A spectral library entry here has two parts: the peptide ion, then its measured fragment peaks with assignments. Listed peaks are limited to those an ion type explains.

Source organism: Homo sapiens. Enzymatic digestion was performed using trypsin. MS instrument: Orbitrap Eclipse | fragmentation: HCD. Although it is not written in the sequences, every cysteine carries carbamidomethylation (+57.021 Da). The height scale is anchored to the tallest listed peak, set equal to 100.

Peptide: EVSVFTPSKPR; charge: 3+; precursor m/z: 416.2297
* 120.081,100 = immonium F
* 175.119,8 = y1
* 201.123,10 = a2
* 272.172,3 = y2
* 292.679,17 = y5^2
* 343.201,4 = y6^2
* 487.301,4 = y4
* 584.350,23 = y5
* 685.398,6 = y6
* 832.464,6 = y7
Assignment confidence: strong, 95%

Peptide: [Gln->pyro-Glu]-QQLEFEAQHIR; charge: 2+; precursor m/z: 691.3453
* 120.081,100 = immonium F
* 158.092,14 = y1-NH3
* 175.119,51 = y1
* 240.097,13 = b2
* 353.176,16 = b3
* 624.358,17 = y5
* 753.397,25 = y6
* 1029.505,24 = y8
Assignment confidence: very strong, 99%

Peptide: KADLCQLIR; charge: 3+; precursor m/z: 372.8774
* 133.043,35 = immonium C(cam)
* 158.093,13 = y1-NH3
* 175.118,100 = y1
* 183.113,22 = b2-NH3
* 271.176,29 = y2-NH3
* 288.203,41 = y2
* 315.166,26 = b3
* 400.257,17 = a4
* 401.288,98 = y3
* 428.248,28 = b4
* 512.318,53 = y4-NH3
* 529.347,28 = y4
Assignment confidence: very strong, 99%